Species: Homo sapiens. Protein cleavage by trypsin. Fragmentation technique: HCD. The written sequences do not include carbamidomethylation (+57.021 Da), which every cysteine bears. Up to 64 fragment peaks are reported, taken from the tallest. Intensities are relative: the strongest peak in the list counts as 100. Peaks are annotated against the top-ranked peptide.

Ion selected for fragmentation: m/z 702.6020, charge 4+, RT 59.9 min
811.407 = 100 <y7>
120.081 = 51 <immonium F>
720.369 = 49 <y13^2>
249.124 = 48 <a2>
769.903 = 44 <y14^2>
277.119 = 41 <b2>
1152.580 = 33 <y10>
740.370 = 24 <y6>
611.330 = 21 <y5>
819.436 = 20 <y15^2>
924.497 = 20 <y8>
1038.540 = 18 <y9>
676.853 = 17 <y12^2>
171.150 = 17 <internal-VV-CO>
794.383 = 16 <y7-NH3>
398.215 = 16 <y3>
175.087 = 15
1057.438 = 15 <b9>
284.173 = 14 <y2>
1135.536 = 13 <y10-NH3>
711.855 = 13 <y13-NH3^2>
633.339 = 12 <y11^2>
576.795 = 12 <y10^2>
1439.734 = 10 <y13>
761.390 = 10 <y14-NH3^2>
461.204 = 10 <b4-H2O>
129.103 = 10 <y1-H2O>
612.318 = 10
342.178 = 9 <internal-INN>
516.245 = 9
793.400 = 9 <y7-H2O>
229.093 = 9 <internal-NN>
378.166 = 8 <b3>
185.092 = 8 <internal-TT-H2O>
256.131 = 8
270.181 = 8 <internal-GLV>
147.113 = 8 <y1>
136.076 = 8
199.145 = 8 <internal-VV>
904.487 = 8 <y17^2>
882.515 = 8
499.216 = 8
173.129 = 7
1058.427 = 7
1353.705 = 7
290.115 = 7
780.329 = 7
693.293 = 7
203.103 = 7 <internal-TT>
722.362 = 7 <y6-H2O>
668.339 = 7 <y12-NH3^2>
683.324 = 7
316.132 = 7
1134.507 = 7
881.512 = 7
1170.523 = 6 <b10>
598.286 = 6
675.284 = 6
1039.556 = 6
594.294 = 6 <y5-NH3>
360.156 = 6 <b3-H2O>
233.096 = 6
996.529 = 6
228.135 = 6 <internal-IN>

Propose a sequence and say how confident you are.
FETTM[+15.9949]TSWGLVVSSINNIAENVNHK
Posterior probability: 90%
Close rivals: FETTMTSW[+15.9949]GLVVSSINNIAENVNHK (confidence 5%)